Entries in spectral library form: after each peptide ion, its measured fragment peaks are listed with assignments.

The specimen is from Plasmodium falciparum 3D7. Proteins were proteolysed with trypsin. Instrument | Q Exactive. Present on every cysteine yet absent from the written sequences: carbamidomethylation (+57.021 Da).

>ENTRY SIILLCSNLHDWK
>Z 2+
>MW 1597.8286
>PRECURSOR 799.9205
1) 130.0863,3 (y1-NH3)
2) 147.1128,7 (y1)
3) 173.1286,59 (a2)
4) 199.1801,22 (int II-CO)
5) 201.1232,75 (b2)
6) 227.1754,22 (int II)
7) 253.0935,5 (int HD)
8) 269.1859,11
9) 288.1704,5
10) 296.1970,14 (b3-H2O)
11) 314.2068,100 (b3)
12) 333.1922,43 (y2)
13) 399.2957,6 (a4)
14) 409.2811,16 (b4-H2O)
15) 427.2917,37 (b4)
16) 448.2194,8 (y3)
17) 540.3777,3 (b5)
18) 567.2590,4
19) 585.2804,22 (y4)
20) 587.2792,4
21) 671.4152,3
22) 698.3646,5 (y5)
23) 727.2838,13
24) 742.4572,6
25) 812.4044,4 (y6)
26) 840.3672,12
27) 855.5529,4
28) 899.4366,31 (y7)
29) 953.4554,4
30) 1041.4541,3 (y8-H2O)
31) 1042.4370,4 (y8-NH3)
32) 1059.4688,90 (y8)
33) 1172.5521,79 (y9)
34) 1199.6636,11
35) 1266.6526,4 (b11)
36) 1285.6365,55 (y10)
37) 1287.6243,4
38) 1398.7175,16 (y11)
39) 1531.6703,3
40) 1598.8235,23
//
Probability: 0.99

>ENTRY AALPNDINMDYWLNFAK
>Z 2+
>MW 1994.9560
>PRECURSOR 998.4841
1) 120.0795,6 (F immonium)
2) 126.0553,4
3) 129.1027,4 (y1-H2O)
4) 136.0760,7 (Y immonium)
5) 143.0815,5 (b2)
6) 147.1132,4 (y1)
7) 159.0920,6 (W immonium)
8) 167.0809,4
9) 204.0869,4
10) 211.1435,6
11) 212.1032,20
12) 218.1499,11 (y2)
13) 235.1439,4
14) 327.1298,76 (int PND)
15) 343.1620,4 (int NDI)
16) 365.2172,11 (y3)
17) 395.1920,6
18) 411.0935,5
19) 412.2194,16
20) 440.2143,21 (int LPND)
21) 479.2598,29 (y4)
22) 537.2322,4
23) 554.2534,5 (int PNDIN)
24) 592.3475,30 (y5)
25) 668.2761,5
26) 778.4298,7 (y6)
27) 800.3213,5
28) 862.8757,5
29) 865.4888,21
30) 865.9801,25
31) 870.9016,22 (y14++)
32) 941.4921,9 (y7)
33) 1056.5109,14 (y8)
34) 1188.5586,9
35) 1301.6013,31 (y10)
36) 1302.5919,33
37) 1414.6873,7 (y11)
38) 1613.9502,14
39) 1728.9668,100
40) 1741.8203,58
//
Probability: 0.99

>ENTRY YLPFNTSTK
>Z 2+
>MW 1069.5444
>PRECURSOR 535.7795
1) 120.0788,1 (F immonium)
2) 129.1025,3 (y1-H2O)
3) 136.0758,24 (Y immonium)
4) 147.1131,2 (y1)
5) 149.0450,1
6) 159.0918,2
7) 167.0557,7
8) 187.1075,4
9) 217.1333,6 (int PF-CO)
10) 223.0639,2
11) 239.0947,7
12) 245.1283,3 (int PF)
13) 249.1599,31 (a2)
14) 258.1556,2
15) 277.1545,5 (b2)
16) 281.0507,3
17) 299.0618,58
18) 329.1921,1
19) 335.1918,2 (y3)
20) 344.9760,5
21) 347.2044,2
22) 359.0283,6
23) 359.1700,3 (int PFN)
24) 415.0365,16
25) 436.2406,3 (y4)
26) 503.1058,4
27) 517.3099,1
28) 550.2840,14 (y5)
29) 630.2902,1
30) 697.3524,18 (y6)
31) 776.3964,5 (y7-H2O)
32) 777.3878,2
33) 794.4022,100 (y7)
//
Probability: 0.99